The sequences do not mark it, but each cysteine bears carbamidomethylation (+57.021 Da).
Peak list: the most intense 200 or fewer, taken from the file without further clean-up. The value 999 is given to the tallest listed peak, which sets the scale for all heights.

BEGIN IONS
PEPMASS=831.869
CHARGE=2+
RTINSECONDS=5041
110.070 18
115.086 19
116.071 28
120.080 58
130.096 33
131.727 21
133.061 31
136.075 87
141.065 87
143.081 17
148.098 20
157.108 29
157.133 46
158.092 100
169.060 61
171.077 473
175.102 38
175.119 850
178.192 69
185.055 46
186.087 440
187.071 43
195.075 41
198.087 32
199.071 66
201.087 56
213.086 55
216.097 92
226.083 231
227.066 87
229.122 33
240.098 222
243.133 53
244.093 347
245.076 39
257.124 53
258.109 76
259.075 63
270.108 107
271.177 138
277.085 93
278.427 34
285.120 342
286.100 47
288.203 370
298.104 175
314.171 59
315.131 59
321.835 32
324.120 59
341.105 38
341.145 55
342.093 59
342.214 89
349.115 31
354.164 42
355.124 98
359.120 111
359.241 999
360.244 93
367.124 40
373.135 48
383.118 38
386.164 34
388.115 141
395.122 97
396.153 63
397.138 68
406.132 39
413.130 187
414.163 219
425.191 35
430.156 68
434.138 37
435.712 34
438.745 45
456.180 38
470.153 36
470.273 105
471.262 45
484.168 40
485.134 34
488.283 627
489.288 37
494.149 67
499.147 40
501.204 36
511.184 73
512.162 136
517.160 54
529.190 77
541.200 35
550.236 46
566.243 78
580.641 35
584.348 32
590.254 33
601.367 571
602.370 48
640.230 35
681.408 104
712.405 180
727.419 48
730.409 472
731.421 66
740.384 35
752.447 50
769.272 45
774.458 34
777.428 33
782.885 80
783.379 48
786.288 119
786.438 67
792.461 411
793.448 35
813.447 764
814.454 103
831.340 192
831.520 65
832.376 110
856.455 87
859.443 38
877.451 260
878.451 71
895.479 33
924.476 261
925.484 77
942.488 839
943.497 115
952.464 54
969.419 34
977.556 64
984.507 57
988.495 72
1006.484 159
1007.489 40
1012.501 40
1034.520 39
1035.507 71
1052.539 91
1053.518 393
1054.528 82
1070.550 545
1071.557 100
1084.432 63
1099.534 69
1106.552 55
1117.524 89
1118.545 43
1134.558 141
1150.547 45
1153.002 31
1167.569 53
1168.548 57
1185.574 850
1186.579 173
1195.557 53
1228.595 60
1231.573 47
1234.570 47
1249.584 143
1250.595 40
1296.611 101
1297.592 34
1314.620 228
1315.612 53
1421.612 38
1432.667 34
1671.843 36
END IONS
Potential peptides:
- [Acetyl]-GANEDQEM[Oxidation]ELEALR, 0.99
Modified residues: acetylation on the N-terminus and oxidation on M8; Formula: C66H107N19O29S; Theoretical neutral mass: 1661.7203 Da; Matched intensity: 67%; Bond coverage: 12 of 13; Measured neutral mass: 1661.723 Da; Residues the ladder does not order: G1-A2
Peak identities:
m/z 175.119: y(1)
m/z 288.203: y(2)
m/z 359.241: y(3)
m/z 488.283: y(4)
m/z 601.367: y(5)
m/z 730.409: y(6)
m/z 877.451: y(7)
m/z 1006.484: y(8)
m/z 1134.558: y(9)
m/z 1249.584: y(10)
m/z 171.077: b(2)
m/z 285.120: b(3)
m/z 414.163: b(4)
m/z 529.190: b(5)
m/z 786.288: b(7)
m/z 157.108: y(1)-H2O
m/z 158.092: y(1)-NH3
m/z 271.177: y(2)-NH3
m/z 342.214: y(3)-NH3
m/z 470.273: y(4)-H2O
m/z 471.262: y(4)-NH3
m/z 712.405: y(6)-H2O
m/z 813.447: y(7)-CH4SO
m/z 859.443: y(7)-H2O
m/z 942.488: y(8)-CH4SO
m/z 1070.550: y(9)-CH4SO
m/z 1117.524: y(9)-NH3
m/z 1185.574: y(10)-CH4SO
m/z 1231.573: y(10)-H2O
m/z 1314.620: y(11)-CH4SO
m/z 396.153: b(4)-H2O
m/z 397.138: b(4)-NH3
m/z 511.184: b(5)-H2O
m/z 512.162: b(5)-NH3
m/z 769.272: b(7)-NH3
m/z 143.081: a(2)
m/z 257.124: a(3)
m/z 186.087: int(AN)
m/z 201.087: int(EA)
m/z 216.097: int(NE-CO)
m/z 226.083: int(NE-H2O)
m/z 227.066: int(ED-H2O)
m/z 240.098: int(QE-H2O)
m/z 243.133: int(EL)
m/z 244.093: int(NE)
m/z 245.076: int(ED)
m/z 258.109: int(QE)
m/z 259.075: int(EM[Oxidation]-H2O)
m/z 277.085: int(EM[Oxidation])
m/z 314.171: int(LEA)
m/z 315.131: int(ANE)
m/z 355.124: int(EDQ-H2O)
m/z 359.120: int(NED)
m/z 373.135: int(EDQ)
m/z 430.156: int(ANED)
m/z 360.244: y(3)+i
m/z 489.288: y(4)+i
m/z 602.370: y(5)+i
m/z 814.454: y(7)-CH4SO+i
m/z 878.451: y(7)+i
m/z 943.497: y(8)-CH4SO+i
m/z 1007.489: y(8)+i
m/z 1071.557: y(9)-CH4SO+i
m/z 1186.579: y(10)-CH4SO+i
m/z 1250.595: y(10)+i

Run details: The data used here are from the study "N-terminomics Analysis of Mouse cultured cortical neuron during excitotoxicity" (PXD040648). The sample under study is from Mus musculus. The study asks which neuronal proteins are proteolytically processed during glutamate-induced excitotoxicity, using N-terminomics (TAILS) on cultured mouse cortical neurons. Untreated neurons and neurons treated with 100 µM glutamate, with or without 20 µM calpeptin, for 30 or 240 min were differentially dimethyl-labelled and combined 1:1, in three biological replicates. These runs appear to be fractions of a calpeptin plus glutamate, 240 min, replicate 3 mix. Conditions of this sample: strain: C57BL/6; material: primary cortical neurons (embryonic, 7 days in vitro); medium: neurobasal medium with B27; extract: N-terminal peptide enrichment (TAILS); fraction: fraction 1. Protein cleavage by trypsin. Acquisition: HCD on LTQ Orbitrap.